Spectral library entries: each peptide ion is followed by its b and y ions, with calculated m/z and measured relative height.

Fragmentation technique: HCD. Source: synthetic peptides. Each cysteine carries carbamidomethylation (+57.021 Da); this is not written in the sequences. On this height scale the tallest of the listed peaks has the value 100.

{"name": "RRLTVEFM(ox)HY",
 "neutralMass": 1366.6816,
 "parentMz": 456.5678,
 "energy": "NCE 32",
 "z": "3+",
 "mz": [157.108,182.081,264.174,313.708,319.140,378.230,451.764,466.175,525.282,593.811,742.286,755.452,902.521,1049.556],
 "intensity": [3.2,36.1,2.6,3.4,26.5,75.8,100.0,2.0,51.9,5.6,2.5,5.2,5.3,1.9],
 "assignment": ["b2++","y1","b4++","b5++","y2","b6++","b7++","y3","b8++","b9++","y5","b6","b7","b8"]}

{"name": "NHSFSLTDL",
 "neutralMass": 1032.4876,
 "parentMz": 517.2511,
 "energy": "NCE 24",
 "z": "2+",
 "mz": [132.102,247.129,252.109,339.141,343.666,348.177,394.190,451.704,460.230,486.210,573.242,686.326,787.373,902.400,919.452],
 "intensity": [52.4,97.4,9.4,3.7,4.4,21.1,12.3,15.1,3.8,10.8,30.7,50.0,65.4,100.0,3.3],
 "assignment": ["y1","y2","b2","b3","b6++","y3","b7++","b8++","y8++","b4","b5","b6","b7","b8","y8"]}

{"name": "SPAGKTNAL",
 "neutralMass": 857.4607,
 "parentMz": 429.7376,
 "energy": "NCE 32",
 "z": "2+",
 "mz": [132.102,185.092,203.139,256.129,313.151,317.182,328.672,364.190,386.222,418.230,441.246,542.293,546.325,603.346,674.383,727.373,771.436],
 "intensity": [32.5,55.6,12.5,16.4,5.7,1.3,3.4,3.9,100.0,7.9,3.7,4.6,7.4,50.0,96.8,11.0,6.7],
 "assignment": ["y1","b2","y2","b3","b4","y3","b7++","b8++","y8++","y4","b5","b6","y5","y6","y7","b8","y8"]}